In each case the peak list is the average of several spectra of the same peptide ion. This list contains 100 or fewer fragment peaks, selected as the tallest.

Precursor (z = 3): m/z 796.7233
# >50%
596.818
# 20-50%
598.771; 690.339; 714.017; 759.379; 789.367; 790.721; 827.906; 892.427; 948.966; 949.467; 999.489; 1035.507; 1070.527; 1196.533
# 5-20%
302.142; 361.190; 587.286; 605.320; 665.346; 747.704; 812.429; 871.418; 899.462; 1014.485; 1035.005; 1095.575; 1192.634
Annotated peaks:
y2 +WR: 361.190
y4 +PE: 587.286
y6 +PK: 812.429
y9 +PN(deam)A: 1095.575
y10 +P: 1192.634
y10++: 596.818
y11++ +H: 665.346
y13++ +GM: 759.379
y14++ +H: 827.906
y15++ +E: 892.427
y16++ +L: 948.966
y17++ +T: 999.489
y18++ +A: 1035.005
y18+++: 690.339
y19++ +A: 1070.527
y19+++: 714.017
y20+++ +T: 747.704
b6: 605.320
b8 +EH: 871.418
b11 +GMH: 1196.533
b11++: 598.771
b19++: 1014.485
b3-H2O: 302.142
parent-H2O+++: 790.721
y16++ M+1: 949.467
y18++ M+1: 1035.507
Rank 1: FTAATLEHGMHPPN(deam)APKPEWR, firm, 99%
PTMs: deamidation on N14
Formula: C108H158N30O30S
Calculated mass: 2387.1481 Da
Matched intensity: 94%
Cleavages seen: 14 of 20
Order not shown by the fragments: G9-M10, P13-A15, P16-K17, P18-E19, W20-R21

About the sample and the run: The sample comes from Zea mays. Acquired with CID fragmentation.